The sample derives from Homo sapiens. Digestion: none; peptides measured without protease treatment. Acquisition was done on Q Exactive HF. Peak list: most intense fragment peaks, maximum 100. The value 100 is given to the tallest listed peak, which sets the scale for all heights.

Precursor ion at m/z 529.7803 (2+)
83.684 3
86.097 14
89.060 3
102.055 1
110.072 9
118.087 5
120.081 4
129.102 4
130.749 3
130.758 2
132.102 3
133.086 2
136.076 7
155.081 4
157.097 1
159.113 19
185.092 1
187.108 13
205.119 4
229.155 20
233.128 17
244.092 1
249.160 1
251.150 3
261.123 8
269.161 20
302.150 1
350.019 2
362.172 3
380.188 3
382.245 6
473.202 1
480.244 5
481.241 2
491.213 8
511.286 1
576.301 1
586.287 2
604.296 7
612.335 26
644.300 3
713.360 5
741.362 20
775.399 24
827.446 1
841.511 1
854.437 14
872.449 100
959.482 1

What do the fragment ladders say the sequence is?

From precursor m/z 529.7803 and charge 2+, the neutral mass comes to 1057.546 Da.

The y-ion series, read from the C-terminus, with a start of 19.018 (water plus a proton):
y1 132.102: +113.084 = L/I
y2 269.161: +137.059 = H
y3 382.245: +113.084 = L/I
y4 511.286: +129.041 = E
y5 612.335: +101.049 = T
y6 775.399: +163.064 = Y
y7 872.449: +97.050 = P
y8 959.482: +87.033 = S
Remainder from the last y ion to MH+: 99.07 = V

VSPYTEIHL is the matched peptide, and its calculated mass is 1057.544 Da. The ladders do not distinguish L from I.

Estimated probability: 0.99
Peak identities: {"imm. L/I": 86.10, "imm. E": 102.06, "imm. H": 110.07, "y1+": 132.10, "imm. Y": 136.08, "internal SP-CO": 157.10, "a2+": 159.11, "internal SP": 185.09, "b2+": 187.11, "internal PY-CO": 233.13, "y2-H2O+": 251.15, "internal PY": 261.12, "y2+": 269.16, "internal PYT": 362.17, "y3+": 382.25, "y8++": 480.24, "internal TEIH": 481.24, "internal PYTE": 491.21, "y4+": 511.29, "internal PYTEI": 604.30, "y5+": 612.34, "internal PYTEIH": 741.36, "y6+": 775.40, "y7-H2O+": 854.44, "y7+": 872.45, "y8+": 959.48}